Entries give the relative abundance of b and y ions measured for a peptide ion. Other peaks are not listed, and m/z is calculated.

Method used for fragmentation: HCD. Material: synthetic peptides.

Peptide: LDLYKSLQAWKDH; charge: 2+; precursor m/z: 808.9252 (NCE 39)
156.077 [1000] (y1+)
229.118 [620] (b2+)
271.104 [550] (y2+)
342.202 [330] (b3+)
399.199 [290] (y3+)
585.278 [200] (y4+)
984.490 [160] (y8+)
656.315 [140] (y5+)
720.393 [100] (b6+)
897.458 [60] (y7+)
1112.585 [60] (y9+)
784.374 [40] (y6+)

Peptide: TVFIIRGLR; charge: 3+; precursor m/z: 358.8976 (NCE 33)
437.785 [1000] (y7++)
175.119 [290] (y1+)
364.250 [130] (y6++)
487.319 [130] (y8++)
345.224 [90] (y3+)
201.123 [70] (b2+)
307.708 [60] (y5++)
614.410 [20] (y5+)
288.203 [10] (y2+)

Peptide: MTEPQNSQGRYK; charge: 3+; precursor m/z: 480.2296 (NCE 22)
654.321 [1000] (y11++)
539.275 [889] (y9++)
603.797 [667] (y10++)
233.095 [181] (b2+)
362.138 [42] (b3+)

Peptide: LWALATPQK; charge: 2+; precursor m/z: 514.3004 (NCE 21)
728.430 [1000] (y7+)
300.171 [530] (b2+)
657.393 [200] (y6+)
544.309 [190] (y5+)
371.208 [170] (b3+)
473.272 [130] (y4+)
372.224 [90] (y3+)
457.758 [70] (y8++)
555.329 [60] (b5+)
914.509 [60] (y8+)
484.292 [50] (b4+)
147.113 [20] (y1+)
656.377 [20] (b6+)

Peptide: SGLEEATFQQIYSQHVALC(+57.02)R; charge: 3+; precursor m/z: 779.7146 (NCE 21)
875.938 [1000] (y14++)
911.457 [867] (y15++)
975.978 [800] (y16++)
825.414 [533] (y13++)
1040.500 [533] (y17++)
751.880 [333] (y12++)
258.145 [267] (b3+)
387.187 [267] (b4+)
516.230 [267] (b5+)
587.267 [200] (b6+)
485.748 [133] (y8++)
567.280 [133] (y9++)
623.822 [133] (y10++)
687.851 [133] (y11++)
519.271 [67] (y4+)

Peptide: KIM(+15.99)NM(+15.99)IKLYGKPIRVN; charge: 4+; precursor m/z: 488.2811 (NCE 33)
598.367 [1000] (y5+)
299.687 [946] (y5++)
133.061 [327] (y1+)
501.314 [291] (y4+)
388.230 [146] (y3+)
503.265 [73] (b4+)
530.319 [73] (y9++)
570.313 [73] (y14+++)
594.367 [73] (y10++)
763.384 [73] (b6+)
242.186 [55] (b2+)
389.222 [55] (b3+)
473.777 [55] (y8++)
502.785 [55] (b8++)
676.875 [55] (b11++)
325.654 [36] (b5++)
608.007 [36] (y15+++)
612.828 [36] (b10++)
650.300 [36] (b5+)
781.448 [36] (y13++)
783.484 [36] (y7+)
363.735 [18] (y6++)
446.243 [18] (b7++)
946.547 [18] (y8+)

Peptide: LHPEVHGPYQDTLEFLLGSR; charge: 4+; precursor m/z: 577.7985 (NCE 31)
432.257 [1000] (y4+)
251.150 [980] (b2+)
319.172 [860] (y3+)
808.889 [600] (b14++)
545.341 [430] (y5+)
692.409 [420] (y6+)
687.826 [330] (b12++)
821.452 [290] (y7+)
882.423 [180] (b15++)
744.367 [160] (b13++)
637.302 [130] (b11++)
175.119 [100] (y1+)
579.788 [70] (b10++)
262.151 [60] (y2+)
515.759 [60] (b9++)
713.373 [50] (b6+)
934.536 [40] (y8+)
216.632 [30] (y4++)
273.174 [30] (y5++)
770.394 [30] (b7+)
938.965 [30] (b16++)
578.293 [20] (y15+++)
477.246 [10] (b4+)

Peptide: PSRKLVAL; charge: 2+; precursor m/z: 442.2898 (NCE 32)
376.742 [1000] (b7++)
341.224 [920] (b6++)
681.441 [920] (b6+)
203.139 [700] (y2+)
582.372 [660] (b5+)
132.102 [510] (y1+)
752.478 [360] (b7+)
291.690 [310] (b5++)
786.520 [290] (y7+)
469.288 [220] (b4+)
699.488 [60] (y6+)
185.092 [30] (b2+)
235.148 [30] (b4++)
393.763 [30] (y7++)
302.207 [20] (y3+)